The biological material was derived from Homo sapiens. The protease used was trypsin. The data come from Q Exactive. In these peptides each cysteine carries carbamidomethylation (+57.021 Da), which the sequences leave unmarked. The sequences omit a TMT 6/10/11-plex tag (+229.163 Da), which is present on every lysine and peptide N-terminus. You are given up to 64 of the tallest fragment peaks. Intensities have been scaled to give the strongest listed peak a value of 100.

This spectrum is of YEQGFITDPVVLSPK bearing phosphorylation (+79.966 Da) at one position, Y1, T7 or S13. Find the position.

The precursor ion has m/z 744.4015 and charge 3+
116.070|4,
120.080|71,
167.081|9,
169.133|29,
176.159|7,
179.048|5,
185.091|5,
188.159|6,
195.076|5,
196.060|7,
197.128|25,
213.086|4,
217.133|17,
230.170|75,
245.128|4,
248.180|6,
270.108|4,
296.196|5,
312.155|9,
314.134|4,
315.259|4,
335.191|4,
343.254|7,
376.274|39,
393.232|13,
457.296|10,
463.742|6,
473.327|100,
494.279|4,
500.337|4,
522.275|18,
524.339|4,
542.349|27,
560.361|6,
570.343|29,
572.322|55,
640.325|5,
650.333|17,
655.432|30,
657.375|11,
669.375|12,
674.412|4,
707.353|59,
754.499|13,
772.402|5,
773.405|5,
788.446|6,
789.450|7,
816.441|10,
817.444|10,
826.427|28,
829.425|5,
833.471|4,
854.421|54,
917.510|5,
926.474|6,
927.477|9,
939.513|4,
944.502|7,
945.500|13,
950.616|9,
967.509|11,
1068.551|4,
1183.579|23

y3 at 640.325, b7 at 1068.551 and b8 at 1183.579 can be explained by S13 but not by T7. The assignment to S13 agrees with b4 at 707.353, b5 at 854.421 and b8 at 1183.579, while the assignment to Y1 does not. Assigned site S13: YEQGFITDPVVLS[+79.9663]PK.

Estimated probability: 90%
What each peak is: 376.274 = y1, 473.327 = y2, 640.325 = y3, 393.232 = b1, 522.275 = b2, 650.333 = b3, 707.353 = b4, 854.421 = b5, 967.509 = b6, 1068.551 = b7, 1183.579 = b8, 542.349 = y3-98, 312.155 = y3-17^2, 655.432 = y4-98, 754.499 = y5-98, 950.616 = y7-98, 494.279 = a2, 826.427 = a5, 939.513 = a6, 169.133 = int(PV-28), 185.091 = int(DP-28), 197.128 = int(PV), 213.086 = int(DP), 296.196 = int(PVV), 314.134 = int(TDP), 120.080 = imm. F, 230.170 = tag ion